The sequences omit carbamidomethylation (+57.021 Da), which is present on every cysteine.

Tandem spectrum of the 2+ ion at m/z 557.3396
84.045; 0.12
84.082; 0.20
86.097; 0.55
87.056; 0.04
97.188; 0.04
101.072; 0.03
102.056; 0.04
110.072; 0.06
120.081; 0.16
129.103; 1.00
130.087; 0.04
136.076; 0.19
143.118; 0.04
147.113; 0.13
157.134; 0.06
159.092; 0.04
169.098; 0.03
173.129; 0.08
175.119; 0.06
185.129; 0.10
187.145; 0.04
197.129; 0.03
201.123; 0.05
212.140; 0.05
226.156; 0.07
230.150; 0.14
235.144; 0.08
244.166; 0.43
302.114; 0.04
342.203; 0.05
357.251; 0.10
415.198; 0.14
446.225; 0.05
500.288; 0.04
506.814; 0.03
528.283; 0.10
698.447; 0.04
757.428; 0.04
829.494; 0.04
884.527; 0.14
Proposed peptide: TKWDLILPK [very strong]
Share of listed intensity explained: 70%
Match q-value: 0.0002
Observed mass: 1112.665 Da
Peak identities: 84.082 imm(K-NH3), 86.097 imm(L/I), 129.103 y1-H2O, 130.087 y1-NH3, 147.113 y1, 159.092 imm(W), 212.140 b2-H2O, 226.156 y2-H2O, 230.150 b2, 244.166 y2, 342.203 DLI internal, 357.251 y3, 415.198 WDL internal, 506.814 y8 2+, 528.283 WDLI internal, 698.447 y6, 757.428 b6, 884.527 y7

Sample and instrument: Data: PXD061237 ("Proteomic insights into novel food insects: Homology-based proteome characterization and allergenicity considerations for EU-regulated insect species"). Experimental condition: material: dried whole insect powder. The peptides result from digestion with trypsin. The mass spectrometer used for acquisition was Q Exactive HF.